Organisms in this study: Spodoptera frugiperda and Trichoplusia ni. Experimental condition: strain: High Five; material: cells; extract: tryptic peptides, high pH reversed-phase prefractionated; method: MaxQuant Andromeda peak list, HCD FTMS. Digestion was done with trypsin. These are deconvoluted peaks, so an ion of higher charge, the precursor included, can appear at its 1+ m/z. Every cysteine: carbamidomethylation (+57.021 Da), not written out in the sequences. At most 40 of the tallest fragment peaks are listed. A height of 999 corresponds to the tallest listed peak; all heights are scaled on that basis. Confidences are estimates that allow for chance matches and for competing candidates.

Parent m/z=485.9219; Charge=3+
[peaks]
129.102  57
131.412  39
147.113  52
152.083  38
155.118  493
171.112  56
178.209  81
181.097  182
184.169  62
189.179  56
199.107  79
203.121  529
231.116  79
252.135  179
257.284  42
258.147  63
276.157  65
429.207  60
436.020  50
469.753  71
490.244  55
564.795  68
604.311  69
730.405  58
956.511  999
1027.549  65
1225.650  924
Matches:
1) VMPTAPPDKKDEK 99%
Chemical formula: C63H106N16O21S
Calculated mass: 1454.7439 Da
Precursor mass error: -0.0 ppm
Share of listed intensity explained: 73%
Bonds covered: 6 of 12
Residues the ladder does not order: V1-M2, P6-D11
Marked peaks:
y1-18	129.102
y1	147.113
int. PT-28	171.112
int. PT-18	181.097
int. PT	199.107
a2	203.121
b2	231.116
y2-18	258.147
y2	276.157
y8-18^2+	469.753
y10^2+	564.795
y11-18^2+	604.311
y8	956.511
y9	1027.549
y11	1225.650